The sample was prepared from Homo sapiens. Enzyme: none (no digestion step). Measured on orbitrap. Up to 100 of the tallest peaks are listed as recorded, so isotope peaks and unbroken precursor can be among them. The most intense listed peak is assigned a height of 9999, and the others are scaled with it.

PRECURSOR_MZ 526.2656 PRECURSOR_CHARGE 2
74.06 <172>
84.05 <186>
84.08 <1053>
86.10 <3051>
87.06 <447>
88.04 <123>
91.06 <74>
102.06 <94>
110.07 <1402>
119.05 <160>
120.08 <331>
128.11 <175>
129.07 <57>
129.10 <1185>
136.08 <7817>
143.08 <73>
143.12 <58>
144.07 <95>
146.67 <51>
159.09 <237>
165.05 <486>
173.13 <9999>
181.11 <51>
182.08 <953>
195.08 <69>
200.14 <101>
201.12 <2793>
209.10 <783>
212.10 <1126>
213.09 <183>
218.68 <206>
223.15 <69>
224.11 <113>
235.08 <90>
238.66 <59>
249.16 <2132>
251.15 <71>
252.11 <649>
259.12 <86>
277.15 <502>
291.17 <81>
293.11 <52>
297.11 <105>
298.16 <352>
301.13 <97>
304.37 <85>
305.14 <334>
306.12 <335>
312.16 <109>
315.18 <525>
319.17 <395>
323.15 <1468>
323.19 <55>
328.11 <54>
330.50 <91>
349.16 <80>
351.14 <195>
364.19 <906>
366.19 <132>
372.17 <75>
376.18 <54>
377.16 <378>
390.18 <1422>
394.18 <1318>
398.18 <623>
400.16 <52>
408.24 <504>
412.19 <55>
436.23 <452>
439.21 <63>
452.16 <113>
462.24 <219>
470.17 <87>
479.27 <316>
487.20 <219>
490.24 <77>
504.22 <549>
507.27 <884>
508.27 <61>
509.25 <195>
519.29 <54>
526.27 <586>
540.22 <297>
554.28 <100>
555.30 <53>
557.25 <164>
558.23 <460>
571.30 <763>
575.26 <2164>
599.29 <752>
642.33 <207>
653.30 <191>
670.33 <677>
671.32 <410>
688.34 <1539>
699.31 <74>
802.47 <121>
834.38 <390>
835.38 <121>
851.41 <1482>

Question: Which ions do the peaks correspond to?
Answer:
86.10  L/I immonium
87.06  N immonium
110.07  H immonium
136.08  Y immonium
173.13  a2
181.11  internal HA-CO
182.08  y1
201.12  b2
209.10  internal HA
224.11  internal NH-CO
249.16  internal LY-CO
252.11  internal NH
277.15  internal LY
323.15  internal ANH
364.19  b3
372.17  y3-H2O
390.18  y3
394.18  internal ANHA
436.23  internal IANH
487.20  y4-NH3
504.22  y4
558.23  y5-NH3
575.26  y5
688.34  y6
834.38  y7-NH3
835.38  y7-NH3 isotope
851.41  y7

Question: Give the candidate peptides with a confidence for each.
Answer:
- SLYIANHAY [high]

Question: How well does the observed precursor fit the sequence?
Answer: +3.0 ppm, based on a calculated m/z of 526.2640.

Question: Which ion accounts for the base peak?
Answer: You are looking at a2 at m/z 173.13, which corresponds to the first 2 residues (SL), charge 1+, minus CO.

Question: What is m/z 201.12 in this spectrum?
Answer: At m/z 201.12: b2, corresponding to the first 2 residues (SL), charge 1+.